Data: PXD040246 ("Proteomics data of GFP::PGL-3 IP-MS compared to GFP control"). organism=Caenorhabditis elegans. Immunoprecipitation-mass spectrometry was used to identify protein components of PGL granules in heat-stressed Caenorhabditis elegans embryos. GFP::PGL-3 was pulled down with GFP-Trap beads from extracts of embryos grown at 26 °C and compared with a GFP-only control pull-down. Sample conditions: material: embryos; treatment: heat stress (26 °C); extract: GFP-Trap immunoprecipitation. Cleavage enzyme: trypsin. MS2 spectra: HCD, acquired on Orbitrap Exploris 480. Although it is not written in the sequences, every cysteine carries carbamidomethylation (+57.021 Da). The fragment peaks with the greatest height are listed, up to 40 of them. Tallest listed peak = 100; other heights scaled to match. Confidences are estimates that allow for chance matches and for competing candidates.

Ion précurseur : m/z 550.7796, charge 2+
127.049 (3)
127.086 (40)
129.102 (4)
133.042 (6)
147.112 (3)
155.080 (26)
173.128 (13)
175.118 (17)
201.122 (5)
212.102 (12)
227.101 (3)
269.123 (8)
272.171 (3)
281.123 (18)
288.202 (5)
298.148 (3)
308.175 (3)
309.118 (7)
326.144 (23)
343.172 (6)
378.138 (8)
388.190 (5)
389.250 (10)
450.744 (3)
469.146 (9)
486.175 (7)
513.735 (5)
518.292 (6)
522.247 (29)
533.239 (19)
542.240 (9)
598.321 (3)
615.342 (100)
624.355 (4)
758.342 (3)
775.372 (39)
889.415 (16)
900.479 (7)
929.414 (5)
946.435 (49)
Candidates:
1. SLEM[Oxidation]AQLHR | probable
Modifications: oxidation on M4; Formula: C45H77N15O15S; Calculated monoisotopic mass: 1099.5444 Da; Error: +0.2 ppm; Explained intensity: 7%; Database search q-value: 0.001; Stretches of unproven order: S1-L2, E3-M4, A5-H8
Peak assignments:
a2	173.128
y1	175.118
b2	201.122
y5	624.355